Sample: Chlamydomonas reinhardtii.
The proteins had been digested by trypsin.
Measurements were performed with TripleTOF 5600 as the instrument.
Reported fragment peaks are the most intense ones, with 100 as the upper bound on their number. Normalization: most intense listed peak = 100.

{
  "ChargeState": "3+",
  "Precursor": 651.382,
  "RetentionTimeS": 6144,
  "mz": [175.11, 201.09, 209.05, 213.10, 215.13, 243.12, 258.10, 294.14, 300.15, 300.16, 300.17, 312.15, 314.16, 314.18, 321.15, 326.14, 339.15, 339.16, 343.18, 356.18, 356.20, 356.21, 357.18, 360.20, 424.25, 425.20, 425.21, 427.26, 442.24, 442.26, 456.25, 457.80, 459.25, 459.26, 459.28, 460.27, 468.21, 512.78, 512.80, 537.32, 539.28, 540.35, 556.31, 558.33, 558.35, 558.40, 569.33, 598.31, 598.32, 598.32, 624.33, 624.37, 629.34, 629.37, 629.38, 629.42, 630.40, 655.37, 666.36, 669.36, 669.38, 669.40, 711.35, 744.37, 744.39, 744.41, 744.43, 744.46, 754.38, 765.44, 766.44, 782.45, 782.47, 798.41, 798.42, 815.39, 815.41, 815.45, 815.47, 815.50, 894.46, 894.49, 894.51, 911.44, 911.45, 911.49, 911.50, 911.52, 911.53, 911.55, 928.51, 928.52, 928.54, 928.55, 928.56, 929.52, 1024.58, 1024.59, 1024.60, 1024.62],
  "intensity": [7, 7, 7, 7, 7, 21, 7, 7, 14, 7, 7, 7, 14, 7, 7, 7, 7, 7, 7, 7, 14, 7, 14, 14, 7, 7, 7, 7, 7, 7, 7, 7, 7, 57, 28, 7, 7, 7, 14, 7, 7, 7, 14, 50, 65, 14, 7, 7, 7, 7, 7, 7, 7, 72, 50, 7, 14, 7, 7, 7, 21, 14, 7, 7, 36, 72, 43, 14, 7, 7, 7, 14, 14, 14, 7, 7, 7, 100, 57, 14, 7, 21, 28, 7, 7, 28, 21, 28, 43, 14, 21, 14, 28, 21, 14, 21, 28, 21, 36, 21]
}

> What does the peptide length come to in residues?
Number of residues: 18.

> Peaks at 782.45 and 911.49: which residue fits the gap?
That is a gap of 129.04, so it matches glutamate (E) (residue mass 129.04).

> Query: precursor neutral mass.
1951.124 Da, i.e. (m/z − 1.00728) × 3.

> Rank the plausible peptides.
LNQLEALEILADAVVNAR
Confidence: fairly high

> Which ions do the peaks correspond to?
360.20 y3 +NAR
459.26 y4 +V
558.33 y5 +V
629.37 y6 +A
744.39 y7 +D
815.45 y8 +A
928.52 y9 +L
356.20 b3 +LNQ
598.32 b5 +LE
669.36 b6 +A
782.45 b7 +L
911.49 b8 +E
1024.58 b9 +I
343.18 y3-NH3
442.24 y4-NH3
798.41 y8-NH3
456.25 y9-NH3++
512.80 y10-NH3++
669.38 y13-NH3++
339.16 b3-NH3
894.46 b8-NH3
357.18 internal ADAV

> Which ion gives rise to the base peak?
m/z 815.45 is identified as y8, representing the last 8 residues (ADAVVNAR), charge 1+.

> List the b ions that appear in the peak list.
b3, b5, b6, b7, b8 and b9.